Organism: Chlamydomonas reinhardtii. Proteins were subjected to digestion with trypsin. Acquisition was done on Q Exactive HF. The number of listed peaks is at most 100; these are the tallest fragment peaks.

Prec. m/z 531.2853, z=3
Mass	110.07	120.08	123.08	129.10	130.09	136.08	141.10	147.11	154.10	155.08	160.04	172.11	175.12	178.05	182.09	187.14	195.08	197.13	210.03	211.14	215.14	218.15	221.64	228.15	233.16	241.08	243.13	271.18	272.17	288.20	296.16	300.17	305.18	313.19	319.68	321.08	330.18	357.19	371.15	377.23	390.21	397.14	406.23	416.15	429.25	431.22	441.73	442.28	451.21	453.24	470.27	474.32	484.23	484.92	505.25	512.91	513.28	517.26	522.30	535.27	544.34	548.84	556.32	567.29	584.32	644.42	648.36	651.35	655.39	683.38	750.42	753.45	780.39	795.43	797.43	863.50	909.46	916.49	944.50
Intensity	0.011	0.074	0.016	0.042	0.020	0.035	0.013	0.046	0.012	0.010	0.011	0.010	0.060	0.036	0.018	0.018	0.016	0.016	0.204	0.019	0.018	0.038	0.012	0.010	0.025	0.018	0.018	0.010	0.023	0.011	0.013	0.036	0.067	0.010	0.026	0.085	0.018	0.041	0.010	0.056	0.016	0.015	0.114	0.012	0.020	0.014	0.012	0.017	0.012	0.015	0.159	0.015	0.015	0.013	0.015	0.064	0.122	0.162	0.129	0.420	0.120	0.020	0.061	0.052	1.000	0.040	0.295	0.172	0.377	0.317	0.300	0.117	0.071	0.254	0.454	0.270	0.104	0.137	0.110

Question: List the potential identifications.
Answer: ARELNVNFIETSAK
Confidence: 99%

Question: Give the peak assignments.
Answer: b5 584.32, b7 797.43, y5 535.27, a6 655.39, b6 683.38, y6 648.36, y7 795.43, y5-H2O 517.26, b4 470.27, internal-RELN 513.28, y4 406.23, b8 944.50, immonium F 120.08, b7-NH3 780.39, y3 305.18, a5 556.32, b5-NH3 567.29, y1 147.11, y1-H2O 129.10, b3 357.19, y2 218.15, y1-NH3 130.09, internal-EL-CO 215.14, internal-EL 243.13, a4 442.28, b7-H2O 2+ 390.21, b4-NH3 453.24, b2 228.15

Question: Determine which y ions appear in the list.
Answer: y1, y2, y3, y4, y5, y6 and y7.

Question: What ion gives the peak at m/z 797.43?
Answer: What appears at m/z 797.43 is b7, namely the first 7 residues (ARELNVN), charge 1+.